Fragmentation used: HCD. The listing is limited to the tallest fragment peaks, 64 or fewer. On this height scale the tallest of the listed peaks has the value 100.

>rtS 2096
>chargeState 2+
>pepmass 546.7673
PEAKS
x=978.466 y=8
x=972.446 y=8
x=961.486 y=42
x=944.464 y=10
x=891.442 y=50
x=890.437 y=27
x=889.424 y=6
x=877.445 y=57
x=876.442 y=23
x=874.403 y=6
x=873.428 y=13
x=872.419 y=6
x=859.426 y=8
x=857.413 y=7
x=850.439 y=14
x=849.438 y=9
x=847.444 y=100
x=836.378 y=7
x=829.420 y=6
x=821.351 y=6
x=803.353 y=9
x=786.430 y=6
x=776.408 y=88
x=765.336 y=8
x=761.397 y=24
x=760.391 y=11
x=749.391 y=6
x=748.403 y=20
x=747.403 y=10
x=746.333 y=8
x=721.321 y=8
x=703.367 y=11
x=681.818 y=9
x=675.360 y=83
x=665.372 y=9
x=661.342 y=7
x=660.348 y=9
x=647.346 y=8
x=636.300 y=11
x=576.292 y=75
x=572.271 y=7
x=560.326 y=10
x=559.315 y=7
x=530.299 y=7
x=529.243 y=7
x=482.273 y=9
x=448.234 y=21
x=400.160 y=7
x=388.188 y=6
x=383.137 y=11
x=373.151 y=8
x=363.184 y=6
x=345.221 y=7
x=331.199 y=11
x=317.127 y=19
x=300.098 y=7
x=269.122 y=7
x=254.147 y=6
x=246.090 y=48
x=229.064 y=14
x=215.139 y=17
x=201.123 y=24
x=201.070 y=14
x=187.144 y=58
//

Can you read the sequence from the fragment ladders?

Precursor (2+) at m/z 546.7673: neutral mass 1091.520 Da.

y series, reading in from the C-terminus, initial value water plus a proton (19.018):
y 448.234: +429.216 = a gap of unknown composition
y 576.292: +128.058 = Q
y 675.360: +99.068 = V
y 776.408: +101.048 = T
y 847.444: +71.036 = A
y 961.486: +114.042 = N
How far from the last y ion to MH+? 131.04 = M

b series read N-terminus first; origin at a proton (1.007):
b2 246.090: +245.083 = possibly M + N (order not shown)
b3 317.127: +71.037 = A

That gives MNATVQ<429.216>; these steps do not settle the rest.

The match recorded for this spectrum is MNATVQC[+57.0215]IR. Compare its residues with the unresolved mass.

The gap of 429.216 is C[+57.0215]IR, calculated 429.216.
Total: 1091.522 Da calculated, 1091.520 Da from the precursor.

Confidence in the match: 0.99
Fragment ions: 448.234 is y3, 576.292 is y4, 675.360 is y5, 776.408 is y6, 847.444 is y7, 961.486 is y8, 246.090 is b2, 317.127 is b3, 944.464 is y8-NH3, 229.064 is b2-NH3, 300.098 is b3-NH3, 201.123 is int TV